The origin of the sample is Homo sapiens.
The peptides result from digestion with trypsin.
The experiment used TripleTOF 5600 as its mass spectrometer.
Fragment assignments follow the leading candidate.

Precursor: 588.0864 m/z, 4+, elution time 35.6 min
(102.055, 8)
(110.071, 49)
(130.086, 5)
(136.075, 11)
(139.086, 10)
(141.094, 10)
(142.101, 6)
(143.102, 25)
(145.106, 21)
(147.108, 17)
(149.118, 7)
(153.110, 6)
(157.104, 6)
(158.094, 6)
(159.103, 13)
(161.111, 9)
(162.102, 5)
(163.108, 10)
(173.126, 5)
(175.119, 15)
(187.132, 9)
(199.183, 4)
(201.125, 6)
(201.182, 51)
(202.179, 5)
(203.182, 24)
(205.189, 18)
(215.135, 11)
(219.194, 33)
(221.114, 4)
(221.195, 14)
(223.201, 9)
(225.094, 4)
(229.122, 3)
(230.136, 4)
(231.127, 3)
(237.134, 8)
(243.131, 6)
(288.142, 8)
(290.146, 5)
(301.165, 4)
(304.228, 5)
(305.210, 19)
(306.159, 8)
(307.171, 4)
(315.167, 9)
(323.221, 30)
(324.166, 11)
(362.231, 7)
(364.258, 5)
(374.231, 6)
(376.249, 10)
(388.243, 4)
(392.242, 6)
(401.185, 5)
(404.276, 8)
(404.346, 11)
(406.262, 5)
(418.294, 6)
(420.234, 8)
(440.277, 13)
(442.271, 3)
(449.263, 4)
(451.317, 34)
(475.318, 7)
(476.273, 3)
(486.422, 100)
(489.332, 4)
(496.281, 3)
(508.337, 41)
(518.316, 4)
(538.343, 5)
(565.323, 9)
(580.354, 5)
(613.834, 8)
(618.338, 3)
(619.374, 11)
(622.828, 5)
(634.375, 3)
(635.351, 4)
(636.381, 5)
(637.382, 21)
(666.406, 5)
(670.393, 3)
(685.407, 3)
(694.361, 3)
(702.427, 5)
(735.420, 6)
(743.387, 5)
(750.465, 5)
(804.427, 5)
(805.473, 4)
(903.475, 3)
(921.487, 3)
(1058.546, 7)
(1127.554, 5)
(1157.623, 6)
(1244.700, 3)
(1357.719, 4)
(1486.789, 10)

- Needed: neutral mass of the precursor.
  Result 2348.316 Da; calc: (m/z − 1.00728) × 4.

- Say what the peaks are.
  - y1 +K[iTRAQ8plex], 451.317
- y2 +G, 508.337
- y3 +E, 637.382
- y4 +L, 750.465
- b1 +[iTRAQ8plex]-V, 404.276
- b10, 1157.623
- b11^2 +S, 622.828
- b12 +L, 1357.719
- b13 +E, 1486.789
- b16^2 +LLE, 921.487
- y3-H2O, 619.374
- b6-H2O^2, 449.263
- b11-H2O^2, 613.834
- internal-SHV, 324.166
- immonium E, 102.055
- immonium H, 110.071
- whole tag, 305.210

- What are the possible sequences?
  {"[iTRAQ8plex]-VSHVSTGGGASLELLEGK[iTRAQ8plex]": "99%"}

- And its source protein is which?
  Phosphoglycerate kinase 1 (PGK1, P00558), residues 389 to 406 (other genes whose proteins hold it: 1).

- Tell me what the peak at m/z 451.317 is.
  m/z 451.317: y1, the last residue (K), charge 1+.

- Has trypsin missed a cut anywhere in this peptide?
  None were missed.